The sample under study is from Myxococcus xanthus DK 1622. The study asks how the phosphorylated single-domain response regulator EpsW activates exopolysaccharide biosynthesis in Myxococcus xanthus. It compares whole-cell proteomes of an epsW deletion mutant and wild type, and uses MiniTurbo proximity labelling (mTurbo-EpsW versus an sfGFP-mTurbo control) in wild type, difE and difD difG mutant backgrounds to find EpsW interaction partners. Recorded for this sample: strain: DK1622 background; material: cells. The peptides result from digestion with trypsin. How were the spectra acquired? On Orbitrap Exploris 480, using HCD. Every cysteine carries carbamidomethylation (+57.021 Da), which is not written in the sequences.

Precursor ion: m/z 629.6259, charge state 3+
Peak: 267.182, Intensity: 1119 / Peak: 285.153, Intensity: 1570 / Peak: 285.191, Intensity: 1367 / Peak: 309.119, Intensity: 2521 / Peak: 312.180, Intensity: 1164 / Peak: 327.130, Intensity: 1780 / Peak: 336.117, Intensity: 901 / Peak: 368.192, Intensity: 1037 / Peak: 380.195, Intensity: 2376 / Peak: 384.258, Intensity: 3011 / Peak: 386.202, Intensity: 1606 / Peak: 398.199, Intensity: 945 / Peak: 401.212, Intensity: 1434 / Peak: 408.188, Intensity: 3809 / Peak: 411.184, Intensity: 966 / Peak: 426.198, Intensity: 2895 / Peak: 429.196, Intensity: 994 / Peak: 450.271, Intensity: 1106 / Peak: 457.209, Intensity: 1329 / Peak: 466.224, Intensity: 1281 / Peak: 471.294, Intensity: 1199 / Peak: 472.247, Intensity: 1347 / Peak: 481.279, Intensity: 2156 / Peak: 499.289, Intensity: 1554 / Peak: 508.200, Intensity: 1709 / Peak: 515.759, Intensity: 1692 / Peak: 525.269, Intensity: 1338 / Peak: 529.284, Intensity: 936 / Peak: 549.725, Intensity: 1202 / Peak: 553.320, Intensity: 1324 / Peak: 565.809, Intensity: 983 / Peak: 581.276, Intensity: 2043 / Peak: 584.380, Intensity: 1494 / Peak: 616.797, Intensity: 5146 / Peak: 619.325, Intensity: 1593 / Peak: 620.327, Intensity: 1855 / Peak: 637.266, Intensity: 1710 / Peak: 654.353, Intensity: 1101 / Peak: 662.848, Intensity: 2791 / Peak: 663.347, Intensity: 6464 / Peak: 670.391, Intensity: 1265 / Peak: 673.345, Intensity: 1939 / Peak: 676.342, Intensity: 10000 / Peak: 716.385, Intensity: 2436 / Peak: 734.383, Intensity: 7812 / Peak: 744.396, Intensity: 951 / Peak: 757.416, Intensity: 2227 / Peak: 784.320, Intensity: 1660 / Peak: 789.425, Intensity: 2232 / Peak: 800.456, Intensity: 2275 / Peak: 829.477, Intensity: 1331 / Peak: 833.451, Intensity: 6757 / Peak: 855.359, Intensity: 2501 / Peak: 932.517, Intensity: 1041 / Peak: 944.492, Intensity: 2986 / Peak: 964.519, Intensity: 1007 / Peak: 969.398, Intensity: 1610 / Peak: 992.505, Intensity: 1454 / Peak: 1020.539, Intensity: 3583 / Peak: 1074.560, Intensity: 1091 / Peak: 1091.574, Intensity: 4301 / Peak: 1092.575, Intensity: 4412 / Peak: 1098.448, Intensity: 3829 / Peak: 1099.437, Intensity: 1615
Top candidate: DRYSDFANEIGFAPER (very strong, 99%)
Formula: C83H119N23O28 | Monoisotopic mass: 1885.8595 Da | Precursor mass error: -1.9 ppm | Explained intensity: 24% | Cleavages seen: 9 of 15 | From protein: Type IV major pilin protein PilA (pilA, Q59589) | Location: 67-82 | Organism: Myxococcus xanthus
Ion assignments: 401.212 = y3; 472.247 = y4; 619.325 = y5; 676.342 = y6; 789.425 = y7; 637.266 = b5; 784.320 = b6; 855.359 = b7; 969.398 = b8; 1098.448 = b9; 549.725 = b9++; 616.797 = y11-H2O++